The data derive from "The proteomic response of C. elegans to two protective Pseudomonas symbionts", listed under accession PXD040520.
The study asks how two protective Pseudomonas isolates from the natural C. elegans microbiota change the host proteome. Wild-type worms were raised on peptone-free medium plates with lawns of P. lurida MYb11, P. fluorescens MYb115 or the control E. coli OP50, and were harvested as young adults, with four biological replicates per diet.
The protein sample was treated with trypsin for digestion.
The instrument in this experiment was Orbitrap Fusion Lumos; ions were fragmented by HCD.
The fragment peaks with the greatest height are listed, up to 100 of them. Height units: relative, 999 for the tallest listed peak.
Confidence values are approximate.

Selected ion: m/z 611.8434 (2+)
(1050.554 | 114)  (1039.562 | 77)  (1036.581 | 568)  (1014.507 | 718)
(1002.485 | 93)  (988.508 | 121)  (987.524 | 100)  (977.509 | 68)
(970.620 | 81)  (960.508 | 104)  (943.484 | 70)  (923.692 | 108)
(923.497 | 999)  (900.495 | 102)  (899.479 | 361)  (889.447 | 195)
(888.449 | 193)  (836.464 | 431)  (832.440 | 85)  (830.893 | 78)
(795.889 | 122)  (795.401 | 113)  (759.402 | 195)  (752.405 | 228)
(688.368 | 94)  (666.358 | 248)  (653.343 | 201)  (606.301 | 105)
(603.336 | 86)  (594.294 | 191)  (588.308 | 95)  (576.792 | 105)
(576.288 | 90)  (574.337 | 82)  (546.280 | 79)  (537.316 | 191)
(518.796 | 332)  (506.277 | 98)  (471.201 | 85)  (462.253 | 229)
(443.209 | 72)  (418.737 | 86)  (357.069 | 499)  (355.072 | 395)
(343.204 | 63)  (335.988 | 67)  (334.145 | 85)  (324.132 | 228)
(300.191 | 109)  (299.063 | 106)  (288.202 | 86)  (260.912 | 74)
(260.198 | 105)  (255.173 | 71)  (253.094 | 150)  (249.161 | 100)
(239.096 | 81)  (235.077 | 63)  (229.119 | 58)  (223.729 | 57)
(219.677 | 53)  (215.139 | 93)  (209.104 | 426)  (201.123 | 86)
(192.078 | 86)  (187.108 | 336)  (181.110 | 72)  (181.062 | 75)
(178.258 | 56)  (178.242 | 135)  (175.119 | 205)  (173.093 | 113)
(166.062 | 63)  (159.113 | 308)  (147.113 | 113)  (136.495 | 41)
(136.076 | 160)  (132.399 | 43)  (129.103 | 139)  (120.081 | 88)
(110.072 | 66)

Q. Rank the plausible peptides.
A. SVISGLESFRK (confidence 99%)

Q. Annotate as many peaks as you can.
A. 120.081 -> immonium F | 129.103 -> y1-H2O | 147.113 -> y1 | 159.113 -> a2 | 187.108 -> b2 | 300.191 -> b3 | 418.737 -> y7++ | 462.253 -> y8++ | 518.796 -> y9++ | 537.316 -> y4 | 603.336 -> prec-NH3++ | 666.358 -> y5 | 836.464 -> y7 | 923.497 -> y8 | 1036.581 -> y9

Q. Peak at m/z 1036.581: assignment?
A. The ion observed at m/z 1036.581 is y9. It represents the last 9 residues (ISGLESFRK), charge 1+.

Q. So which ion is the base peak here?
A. m/z 923.497: y8, the last 8 residues (SGLESFRK), charge 1+.

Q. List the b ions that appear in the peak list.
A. b2 and b3.

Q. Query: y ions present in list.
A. y1, y4, y5, y7, y8 and y9.